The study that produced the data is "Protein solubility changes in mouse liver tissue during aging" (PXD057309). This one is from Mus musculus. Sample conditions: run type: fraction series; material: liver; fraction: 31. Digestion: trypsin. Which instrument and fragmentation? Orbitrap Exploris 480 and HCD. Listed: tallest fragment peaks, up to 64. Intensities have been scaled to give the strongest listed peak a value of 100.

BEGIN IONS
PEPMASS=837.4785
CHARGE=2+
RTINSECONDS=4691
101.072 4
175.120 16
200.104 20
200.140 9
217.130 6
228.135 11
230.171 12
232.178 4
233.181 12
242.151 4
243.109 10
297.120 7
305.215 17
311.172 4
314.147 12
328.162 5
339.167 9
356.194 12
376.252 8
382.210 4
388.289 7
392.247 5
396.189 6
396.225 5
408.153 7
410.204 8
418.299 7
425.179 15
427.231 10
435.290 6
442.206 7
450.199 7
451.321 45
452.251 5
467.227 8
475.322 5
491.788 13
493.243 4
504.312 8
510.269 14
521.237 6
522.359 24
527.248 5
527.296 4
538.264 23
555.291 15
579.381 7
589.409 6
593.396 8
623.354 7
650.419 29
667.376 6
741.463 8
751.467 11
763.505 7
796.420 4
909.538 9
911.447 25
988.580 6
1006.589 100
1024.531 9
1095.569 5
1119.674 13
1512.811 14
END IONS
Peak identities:
| m/z | ion |
|---|---|
| 451.321 | y1 |
| 579.381 | y2 |
| 650.419 | y3 |
| 763.505 | y4 |
| 376.252 | b1 |
| 504.312 | b2 |
| 667.376 | b3 |
| 796.420 | b4 |
| 911.447 | b5 |
| 1024.531 | b6 |
| 1095.569 | b7 |
| 101.072 | immonium Q |
| 305.215 | intact tag |
Candidate sequences:
1. [+304.2071]-AQYEDIAQK[+304.2071] (confidence 0.99)
Elemental formula: C62[13C]14H122N14[15N]4O23
Matched intensity: 24%
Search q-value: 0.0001
Residues whose order the peaks leave open: none